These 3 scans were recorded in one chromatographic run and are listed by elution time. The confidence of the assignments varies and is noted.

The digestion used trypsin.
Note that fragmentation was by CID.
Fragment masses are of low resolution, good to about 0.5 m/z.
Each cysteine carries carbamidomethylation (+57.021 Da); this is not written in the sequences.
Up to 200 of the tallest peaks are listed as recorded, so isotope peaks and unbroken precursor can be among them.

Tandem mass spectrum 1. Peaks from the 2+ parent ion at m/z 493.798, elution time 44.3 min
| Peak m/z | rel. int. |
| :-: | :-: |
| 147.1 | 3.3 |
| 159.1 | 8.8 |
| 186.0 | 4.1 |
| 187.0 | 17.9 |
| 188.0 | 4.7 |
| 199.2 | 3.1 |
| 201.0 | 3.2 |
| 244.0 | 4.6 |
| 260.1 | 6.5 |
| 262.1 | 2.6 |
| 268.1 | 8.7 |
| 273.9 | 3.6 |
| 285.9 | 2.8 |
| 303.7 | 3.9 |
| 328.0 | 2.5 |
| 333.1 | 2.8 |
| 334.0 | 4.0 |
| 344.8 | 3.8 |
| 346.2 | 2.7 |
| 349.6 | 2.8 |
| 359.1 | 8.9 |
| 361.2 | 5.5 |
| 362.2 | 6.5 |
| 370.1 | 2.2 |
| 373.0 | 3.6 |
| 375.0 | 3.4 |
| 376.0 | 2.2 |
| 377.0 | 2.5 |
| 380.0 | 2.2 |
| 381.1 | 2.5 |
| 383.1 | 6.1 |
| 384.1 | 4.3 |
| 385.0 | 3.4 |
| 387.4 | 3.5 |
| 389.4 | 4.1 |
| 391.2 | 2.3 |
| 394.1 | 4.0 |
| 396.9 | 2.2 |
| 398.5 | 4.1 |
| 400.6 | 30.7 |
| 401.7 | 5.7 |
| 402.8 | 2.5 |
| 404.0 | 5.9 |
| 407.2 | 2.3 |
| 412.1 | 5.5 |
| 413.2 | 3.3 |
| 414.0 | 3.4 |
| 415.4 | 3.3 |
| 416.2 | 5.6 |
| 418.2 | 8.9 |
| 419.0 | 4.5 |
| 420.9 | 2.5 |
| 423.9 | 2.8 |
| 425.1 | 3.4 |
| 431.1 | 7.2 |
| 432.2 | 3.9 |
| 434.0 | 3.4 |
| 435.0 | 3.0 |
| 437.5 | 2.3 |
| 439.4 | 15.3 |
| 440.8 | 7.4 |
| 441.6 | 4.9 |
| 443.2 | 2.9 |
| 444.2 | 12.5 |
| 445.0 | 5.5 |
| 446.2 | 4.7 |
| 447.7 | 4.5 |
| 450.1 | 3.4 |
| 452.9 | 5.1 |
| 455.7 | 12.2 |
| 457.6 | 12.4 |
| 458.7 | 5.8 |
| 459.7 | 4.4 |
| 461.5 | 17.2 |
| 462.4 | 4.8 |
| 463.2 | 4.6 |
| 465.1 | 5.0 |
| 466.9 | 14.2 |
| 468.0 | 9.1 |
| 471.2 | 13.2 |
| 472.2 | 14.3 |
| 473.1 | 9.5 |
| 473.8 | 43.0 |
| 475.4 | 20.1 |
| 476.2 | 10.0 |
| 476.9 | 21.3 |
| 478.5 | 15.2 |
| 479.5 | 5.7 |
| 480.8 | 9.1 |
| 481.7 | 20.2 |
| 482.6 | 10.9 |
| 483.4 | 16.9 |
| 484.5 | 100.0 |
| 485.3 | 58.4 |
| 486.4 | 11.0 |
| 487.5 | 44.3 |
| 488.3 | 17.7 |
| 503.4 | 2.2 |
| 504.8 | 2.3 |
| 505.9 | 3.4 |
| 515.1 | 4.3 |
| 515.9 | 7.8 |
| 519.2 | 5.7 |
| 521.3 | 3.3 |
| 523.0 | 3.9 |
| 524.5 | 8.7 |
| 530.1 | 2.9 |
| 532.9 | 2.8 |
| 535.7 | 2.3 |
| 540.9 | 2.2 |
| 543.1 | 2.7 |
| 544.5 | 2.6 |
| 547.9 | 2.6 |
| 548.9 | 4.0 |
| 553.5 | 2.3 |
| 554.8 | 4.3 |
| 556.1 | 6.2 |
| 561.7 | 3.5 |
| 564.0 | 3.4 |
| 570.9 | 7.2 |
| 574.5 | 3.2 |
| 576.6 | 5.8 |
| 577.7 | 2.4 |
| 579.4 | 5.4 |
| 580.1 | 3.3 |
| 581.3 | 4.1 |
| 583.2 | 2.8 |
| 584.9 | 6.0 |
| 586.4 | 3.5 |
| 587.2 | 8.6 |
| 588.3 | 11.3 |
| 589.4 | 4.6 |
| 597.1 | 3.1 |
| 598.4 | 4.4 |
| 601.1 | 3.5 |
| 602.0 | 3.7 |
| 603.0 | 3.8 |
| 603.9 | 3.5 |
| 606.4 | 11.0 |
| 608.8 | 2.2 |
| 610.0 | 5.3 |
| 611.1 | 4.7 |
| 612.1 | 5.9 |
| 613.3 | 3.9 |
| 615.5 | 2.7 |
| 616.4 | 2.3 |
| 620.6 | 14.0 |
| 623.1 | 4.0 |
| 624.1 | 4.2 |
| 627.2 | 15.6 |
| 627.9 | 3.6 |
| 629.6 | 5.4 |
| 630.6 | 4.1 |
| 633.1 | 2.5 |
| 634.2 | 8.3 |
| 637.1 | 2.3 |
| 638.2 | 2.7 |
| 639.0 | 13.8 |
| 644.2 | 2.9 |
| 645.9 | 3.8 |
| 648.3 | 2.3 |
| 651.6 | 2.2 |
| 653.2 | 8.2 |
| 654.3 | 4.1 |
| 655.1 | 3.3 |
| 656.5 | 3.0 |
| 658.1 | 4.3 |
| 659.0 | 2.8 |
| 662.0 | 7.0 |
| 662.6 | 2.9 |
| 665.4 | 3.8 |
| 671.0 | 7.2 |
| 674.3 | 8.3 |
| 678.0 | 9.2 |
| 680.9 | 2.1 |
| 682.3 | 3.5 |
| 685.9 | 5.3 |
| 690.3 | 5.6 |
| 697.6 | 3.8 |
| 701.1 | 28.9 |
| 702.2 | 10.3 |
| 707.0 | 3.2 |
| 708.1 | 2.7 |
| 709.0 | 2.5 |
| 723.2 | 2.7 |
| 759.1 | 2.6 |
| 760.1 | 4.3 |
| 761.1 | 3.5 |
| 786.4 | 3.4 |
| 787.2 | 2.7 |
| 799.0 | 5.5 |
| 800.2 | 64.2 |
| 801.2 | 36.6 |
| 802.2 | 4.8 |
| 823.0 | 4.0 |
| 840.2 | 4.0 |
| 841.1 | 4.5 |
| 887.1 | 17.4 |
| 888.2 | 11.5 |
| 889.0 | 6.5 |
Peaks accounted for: y2 +IK (260.1) | y3 +V (359.1) | y4 +L (472.2) | y5 +D (587.2) | y6 +N (701.1) | y7 +V (800.2) | y7²⁺ (400.6) | y8²⁺ +S (444.2) | b2 +VS (187.0) | b5 +VND (515.1) | b3-H2O (268.1) | a2 (159.1) | parent-H2O²⁺ (484.5) | y6 iso1 (702.2) | y7 iso1 (801.2)
Shortlist:
1. VSVNDLVIK	0.80

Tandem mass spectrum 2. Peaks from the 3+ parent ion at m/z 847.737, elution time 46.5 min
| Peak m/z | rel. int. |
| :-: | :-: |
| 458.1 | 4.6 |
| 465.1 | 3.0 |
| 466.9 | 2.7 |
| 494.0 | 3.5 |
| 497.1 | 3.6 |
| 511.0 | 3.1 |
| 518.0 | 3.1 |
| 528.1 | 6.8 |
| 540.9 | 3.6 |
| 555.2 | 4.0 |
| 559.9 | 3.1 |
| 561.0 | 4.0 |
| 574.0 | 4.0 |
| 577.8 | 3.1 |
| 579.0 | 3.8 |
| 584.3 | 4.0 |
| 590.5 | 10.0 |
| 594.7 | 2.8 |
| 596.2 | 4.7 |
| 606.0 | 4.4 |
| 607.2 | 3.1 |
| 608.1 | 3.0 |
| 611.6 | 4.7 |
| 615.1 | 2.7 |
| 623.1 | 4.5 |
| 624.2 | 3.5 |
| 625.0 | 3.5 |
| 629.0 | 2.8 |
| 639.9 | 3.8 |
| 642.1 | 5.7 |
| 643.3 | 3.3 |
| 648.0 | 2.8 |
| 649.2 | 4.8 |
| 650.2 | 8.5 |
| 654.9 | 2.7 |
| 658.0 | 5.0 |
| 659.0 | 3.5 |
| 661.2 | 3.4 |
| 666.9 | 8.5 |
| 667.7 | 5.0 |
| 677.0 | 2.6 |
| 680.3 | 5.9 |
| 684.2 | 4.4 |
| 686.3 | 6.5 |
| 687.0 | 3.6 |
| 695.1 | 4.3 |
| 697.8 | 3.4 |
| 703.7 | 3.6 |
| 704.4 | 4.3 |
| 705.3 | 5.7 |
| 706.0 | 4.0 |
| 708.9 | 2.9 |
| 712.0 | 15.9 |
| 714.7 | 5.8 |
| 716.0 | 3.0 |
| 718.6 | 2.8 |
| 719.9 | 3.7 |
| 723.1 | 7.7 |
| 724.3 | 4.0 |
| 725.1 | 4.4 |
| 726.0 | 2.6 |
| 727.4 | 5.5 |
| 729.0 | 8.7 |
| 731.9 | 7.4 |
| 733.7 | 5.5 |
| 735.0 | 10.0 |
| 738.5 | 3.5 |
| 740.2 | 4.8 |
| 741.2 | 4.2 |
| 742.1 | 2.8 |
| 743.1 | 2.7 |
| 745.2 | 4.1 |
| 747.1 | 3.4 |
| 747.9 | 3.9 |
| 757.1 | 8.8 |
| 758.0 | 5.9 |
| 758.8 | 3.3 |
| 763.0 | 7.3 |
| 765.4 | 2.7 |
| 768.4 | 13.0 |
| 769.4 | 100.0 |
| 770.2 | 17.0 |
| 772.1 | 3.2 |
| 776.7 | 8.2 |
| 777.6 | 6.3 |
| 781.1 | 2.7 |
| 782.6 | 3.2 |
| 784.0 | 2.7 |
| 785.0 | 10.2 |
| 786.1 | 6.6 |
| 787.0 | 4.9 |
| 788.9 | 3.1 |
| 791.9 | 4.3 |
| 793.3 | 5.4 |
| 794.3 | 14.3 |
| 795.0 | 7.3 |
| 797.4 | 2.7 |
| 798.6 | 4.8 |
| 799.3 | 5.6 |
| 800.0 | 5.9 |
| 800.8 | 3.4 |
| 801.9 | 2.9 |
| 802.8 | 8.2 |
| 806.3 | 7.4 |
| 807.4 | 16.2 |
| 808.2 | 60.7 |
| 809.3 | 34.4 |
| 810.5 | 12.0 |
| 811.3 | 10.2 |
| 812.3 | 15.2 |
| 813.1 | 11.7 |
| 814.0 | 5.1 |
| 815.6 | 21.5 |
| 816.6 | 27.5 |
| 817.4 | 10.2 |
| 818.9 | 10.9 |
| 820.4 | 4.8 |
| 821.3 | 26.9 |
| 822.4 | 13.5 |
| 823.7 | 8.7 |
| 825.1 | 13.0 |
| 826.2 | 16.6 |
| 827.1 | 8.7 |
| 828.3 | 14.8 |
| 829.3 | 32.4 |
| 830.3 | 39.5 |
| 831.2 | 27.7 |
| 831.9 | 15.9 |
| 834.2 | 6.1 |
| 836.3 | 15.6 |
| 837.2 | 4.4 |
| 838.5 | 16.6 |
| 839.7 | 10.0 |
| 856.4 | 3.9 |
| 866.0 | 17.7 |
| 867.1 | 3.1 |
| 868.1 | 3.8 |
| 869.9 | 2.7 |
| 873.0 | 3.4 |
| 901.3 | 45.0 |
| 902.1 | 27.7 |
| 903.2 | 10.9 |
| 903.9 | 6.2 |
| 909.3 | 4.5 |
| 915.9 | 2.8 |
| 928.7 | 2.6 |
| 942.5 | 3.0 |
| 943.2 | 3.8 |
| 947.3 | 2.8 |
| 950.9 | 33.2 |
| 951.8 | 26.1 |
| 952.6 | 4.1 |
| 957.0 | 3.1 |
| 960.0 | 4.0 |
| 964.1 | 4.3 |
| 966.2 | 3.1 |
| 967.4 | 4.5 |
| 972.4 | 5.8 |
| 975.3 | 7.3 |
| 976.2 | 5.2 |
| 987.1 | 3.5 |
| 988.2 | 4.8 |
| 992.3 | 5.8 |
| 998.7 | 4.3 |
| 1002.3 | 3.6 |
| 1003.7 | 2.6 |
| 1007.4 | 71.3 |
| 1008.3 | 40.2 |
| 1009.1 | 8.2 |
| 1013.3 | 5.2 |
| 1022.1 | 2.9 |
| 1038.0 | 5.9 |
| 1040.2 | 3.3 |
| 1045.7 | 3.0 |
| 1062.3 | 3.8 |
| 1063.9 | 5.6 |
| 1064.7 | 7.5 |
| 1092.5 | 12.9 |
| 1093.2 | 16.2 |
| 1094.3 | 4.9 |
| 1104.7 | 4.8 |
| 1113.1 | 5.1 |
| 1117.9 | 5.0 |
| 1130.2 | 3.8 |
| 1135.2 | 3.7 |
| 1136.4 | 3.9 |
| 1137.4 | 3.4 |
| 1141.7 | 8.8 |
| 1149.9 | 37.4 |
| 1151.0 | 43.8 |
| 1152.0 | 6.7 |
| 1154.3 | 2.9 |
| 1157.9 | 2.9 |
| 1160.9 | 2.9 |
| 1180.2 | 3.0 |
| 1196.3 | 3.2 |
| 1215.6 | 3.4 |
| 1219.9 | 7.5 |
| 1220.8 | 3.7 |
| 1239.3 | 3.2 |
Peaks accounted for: y13²⁺ (735.0) | y14²⁺ +M[+15.9949] (808.2) | y15²⁺ +D (866.0) | y16²⁺ +A (901.3) | y17²⁺ +V (950.9) | y18²⁺ +L (1007.4) | y20²⁺ +GI (1092.5) | y20³⁺ (729.0) | y21²⁺ +D (1149.9) | y7-H2O (768.4)
Shortlist:
1. NQDGILVADM[+15.9949]SSNFCSKPVEVSK	0.98

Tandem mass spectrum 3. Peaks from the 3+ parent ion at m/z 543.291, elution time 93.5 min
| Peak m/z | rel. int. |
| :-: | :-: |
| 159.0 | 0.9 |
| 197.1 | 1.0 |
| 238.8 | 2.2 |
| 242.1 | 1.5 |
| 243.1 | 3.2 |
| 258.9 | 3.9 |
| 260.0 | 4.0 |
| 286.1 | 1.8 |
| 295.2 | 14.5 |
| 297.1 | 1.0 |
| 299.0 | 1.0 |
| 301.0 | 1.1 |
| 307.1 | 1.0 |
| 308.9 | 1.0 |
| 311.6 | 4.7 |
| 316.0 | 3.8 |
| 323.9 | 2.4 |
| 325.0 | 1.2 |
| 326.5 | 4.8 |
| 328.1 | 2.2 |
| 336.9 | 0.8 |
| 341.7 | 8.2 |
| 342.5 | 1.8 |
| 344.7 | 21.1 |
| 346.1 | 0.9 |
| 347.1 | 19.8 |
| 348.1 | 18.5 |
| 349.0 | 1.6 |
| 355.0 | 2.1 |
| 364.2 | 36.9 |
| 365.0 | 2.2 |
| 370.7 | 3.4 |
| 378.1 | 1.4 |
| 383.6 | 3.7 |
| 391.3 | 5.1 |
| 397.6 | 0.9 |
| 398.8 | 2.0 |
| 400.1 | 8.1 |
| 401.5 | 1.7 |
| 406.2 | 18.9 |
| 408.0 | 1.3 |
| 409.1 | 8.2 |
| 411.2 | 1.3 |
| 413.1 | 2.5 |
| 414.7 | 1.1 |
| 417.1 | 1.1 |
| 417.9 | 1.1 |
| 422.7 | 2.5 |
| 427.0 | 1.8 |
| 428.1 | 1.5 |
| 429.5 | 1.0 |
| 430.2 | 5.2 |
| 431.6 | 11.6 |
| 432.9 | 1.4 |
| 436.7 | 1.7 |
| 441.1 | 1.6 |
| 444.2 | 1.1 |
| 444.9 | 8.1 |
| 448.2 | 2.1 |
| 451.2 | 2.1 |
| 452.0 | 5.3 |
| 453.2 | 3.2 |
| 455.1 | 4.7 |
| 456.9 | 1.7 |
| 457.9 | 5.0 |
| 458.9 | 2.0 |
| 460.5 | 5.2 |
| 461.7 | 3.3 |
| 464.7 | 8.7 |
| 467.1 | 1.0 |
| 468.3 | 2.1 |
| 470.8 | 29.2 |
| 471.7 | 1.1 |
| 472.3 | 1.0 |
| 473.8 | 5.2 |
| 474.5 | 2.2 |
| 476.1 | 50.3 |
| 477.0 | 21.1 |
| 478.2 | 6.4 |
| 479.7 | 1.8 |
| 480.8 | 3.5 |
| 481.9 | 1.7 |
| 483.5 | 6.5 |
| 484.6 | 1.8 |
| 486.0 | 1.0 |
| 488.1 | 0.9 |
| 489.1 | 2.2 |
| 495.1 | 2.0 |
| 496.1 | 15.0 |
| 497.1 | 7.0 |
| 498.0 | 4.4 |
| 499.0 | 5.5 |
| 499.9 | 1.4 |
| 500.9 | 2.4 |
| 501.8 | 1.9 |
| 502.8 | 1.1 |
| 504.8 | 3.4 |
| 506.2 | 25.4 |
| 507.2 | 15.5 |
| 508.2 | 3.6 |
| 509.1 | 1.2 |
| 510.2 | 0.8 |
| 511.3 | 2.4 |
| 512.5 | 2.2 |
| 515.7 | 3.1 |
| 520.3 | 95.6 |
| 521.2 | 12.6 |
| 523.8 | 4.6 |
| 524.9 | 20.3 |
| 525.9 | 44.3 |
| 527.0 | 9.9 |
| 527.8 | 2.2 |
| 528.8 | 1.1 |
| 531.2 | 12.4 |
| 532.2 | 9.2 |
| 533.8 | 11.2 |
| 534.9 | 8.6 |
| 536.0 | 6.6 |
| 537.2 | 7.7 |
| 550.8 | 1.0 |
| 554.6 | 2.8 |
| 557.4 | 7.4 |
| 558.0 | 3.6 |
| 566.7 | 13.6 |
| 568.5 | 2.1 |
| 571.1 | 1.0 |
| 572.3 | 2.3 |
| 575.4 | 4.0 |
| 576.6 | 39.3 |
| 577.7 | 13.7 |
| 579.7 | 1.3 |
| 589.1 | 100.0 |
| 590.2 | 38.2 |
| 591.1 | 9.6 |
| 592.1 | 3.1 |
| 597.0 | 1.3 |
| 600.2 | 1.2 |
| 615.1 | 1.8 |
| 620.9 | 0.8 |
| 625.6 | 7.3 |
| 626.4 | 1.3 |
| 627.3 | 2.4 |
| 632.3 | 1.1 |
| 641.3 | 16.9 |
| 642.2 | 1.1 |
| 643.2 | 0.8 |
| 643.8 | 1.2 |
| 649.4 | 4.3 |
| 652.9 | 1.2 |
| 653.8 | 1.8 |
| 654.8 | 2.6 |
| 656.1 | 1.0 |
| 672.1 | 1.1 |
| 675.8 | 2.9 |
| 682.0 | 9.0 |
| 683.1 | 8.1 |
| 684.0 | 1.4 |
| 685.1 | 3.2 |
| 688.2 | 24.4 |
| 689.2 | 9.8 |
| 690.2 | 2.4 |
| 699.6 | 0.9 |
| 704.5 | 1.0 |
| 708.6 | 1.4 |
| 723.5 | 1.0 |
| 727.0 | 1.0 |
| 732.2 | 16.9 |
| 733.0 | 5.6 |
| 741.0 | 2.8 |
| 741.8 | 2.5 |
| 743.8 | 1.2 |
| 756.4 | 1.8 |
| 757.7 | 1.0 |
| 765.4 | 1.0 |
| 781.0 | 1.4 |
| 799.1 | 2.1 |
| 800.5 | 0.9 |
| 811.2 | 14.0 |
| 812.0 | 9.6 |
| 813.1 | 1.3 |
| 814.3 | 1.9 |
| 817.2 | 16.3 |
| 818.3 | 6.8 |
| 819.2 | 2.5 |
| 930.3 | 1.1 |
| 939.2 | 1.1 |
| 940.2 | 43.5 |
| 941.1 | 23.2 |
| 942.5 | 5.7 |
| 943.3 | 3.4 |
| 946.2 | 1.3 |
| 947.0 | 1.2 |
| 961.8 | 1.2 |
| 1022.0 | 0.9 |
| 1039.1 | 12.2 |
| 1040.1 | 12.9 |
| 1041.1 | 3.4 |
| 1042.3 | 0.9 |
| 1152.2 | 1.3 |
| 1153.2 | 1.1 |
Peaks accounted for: y4 (476.1) | y5 +L (589.1) | y5²⁺ (295.2) | y6 +V (688.2) | y6²⁺ (344.7) | y7²⁺ +K (409.1) | b8 (940.2) | b8²⁺ (470.8) | b9²⁺ +V (520.3) | b10²⁺ +L (576.6) | b13-H2O²⁺ (732.2) | y4 iso1 (477.0) | y5 iso1 (590.2) | y6 iso1 (689.2) | b8 iso1 (941.1)
Shortlist:
1. DFLESYGKVLITDK	0.25
2. DVRPPM[+15.9949]VEVLDTLK	0.20
More than one peptide fits the precursor and some of the fragments.